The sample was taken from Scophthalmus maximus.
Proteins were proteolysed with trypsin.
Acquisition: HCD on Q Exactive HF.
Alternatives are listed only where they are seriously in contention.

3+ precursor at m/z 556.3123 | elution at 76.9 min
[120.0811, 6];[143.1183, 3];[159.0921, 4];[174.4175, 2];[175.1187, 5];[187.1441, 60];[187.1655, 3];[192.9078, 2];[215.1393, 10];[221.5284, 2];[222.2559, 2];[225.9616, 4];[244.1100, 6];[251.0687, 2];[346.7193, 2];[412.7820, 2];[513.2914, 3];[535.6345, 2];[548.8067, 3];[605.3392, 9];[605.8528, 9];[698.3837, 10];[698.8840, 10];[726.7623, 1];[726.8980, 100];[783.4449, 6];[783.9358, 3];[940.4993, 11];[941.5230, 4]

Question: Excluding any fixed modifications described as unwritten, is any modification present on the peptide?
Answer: No, none to report.

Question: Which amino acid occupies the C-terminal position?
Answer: Arginine (R)

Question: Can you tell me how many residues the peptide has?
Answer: Length: 14 residues.

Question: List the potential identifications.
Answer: TLGWLRPGGFLFFR - 99%

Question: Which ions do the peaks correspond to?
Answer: 120.08 imm F | 159.09 imm W | 175.12 y1 | 187.14 a2 | 215.14 b2 | 244.11 internal-GW | 513.29 internal-GWLR | 548.81 y9(2+) | 605.34 y10(2+) | 698.38 y11(2+) | 698.88 y11(2+)+i | 726.90 y12(2+) | 783.44 y13(2+) | 940.50 y8